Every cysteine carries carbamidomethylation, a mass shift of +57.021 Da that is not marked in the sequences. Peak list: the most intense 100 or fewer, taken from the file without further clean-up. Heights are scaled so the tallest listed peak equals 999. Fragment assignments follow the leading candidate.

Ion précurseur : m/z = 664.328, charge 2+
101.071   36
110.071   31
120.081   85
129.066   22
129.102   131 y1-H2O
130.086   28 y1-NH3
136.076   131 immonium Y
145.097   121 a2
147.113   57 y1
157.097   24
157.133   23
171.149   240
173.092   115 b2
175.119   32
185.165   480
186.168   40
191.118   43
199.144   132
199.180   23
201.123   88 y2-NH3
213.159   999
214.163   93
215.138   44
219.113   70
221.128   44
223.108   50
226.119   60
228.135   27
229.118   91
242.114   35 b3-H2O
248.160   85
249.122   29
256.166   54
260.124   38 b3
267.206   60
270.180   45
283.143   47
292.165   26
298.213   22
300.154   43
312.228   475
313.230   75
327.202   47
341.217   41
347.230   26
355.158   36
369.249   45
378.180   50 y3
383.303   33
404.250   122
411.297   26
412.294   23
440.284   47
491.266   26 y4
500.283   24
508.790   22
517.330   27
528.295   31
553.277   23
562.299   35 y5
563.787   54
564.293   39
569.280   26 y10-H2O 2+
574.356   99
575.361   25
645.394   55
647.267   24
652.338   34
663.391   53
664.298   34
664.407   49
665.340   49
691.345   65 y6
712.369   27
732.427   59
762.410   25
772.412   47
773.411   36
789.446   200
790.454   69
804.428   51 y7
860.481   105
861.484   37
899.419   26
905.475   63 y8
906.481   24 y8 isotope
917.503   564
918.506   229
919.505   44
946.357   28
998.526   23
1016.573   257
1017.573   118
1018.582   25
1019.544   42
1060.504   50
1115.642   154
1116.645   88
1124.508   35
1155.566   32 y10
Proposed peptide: TASYTIEALCAK
Certainty: 90%
Competing matches: none in contention
PTMs: only the fixed ones
Formula: C57H94N14O20S
Matched intensity: 14%
Bond coverage: 9 of 11
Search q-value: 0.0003
Precursor neutral mass: 1326.641 Da
Order taken from the database: T1-A2, C10-A11
Looks chimeric with: IVVVGAGSAGLGVTK (2+), giving b2 213.159, y2 248.160, b3 312.228, y3 347.230, y4 404.250, b4 411.297, y5 517.330, y6 574.356, y7 645.394, y8 732.427, y9 789.446, y10 860.481, y11 917.503, y12 1016.573, y13 1115.642

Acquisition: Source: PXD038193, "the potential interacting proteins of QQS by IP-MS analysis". Species of origin: Arabidopsis thaliana. Sample conditions: material: anthers; time: flower stage 12-15; genotype: QQS overexpression (35S:QQS-Flag); extract: anti-FLAG immunoprecipitation. The enzyme used for digestion was trypsin. MS2 spectra: HCD, acquired on LTQ.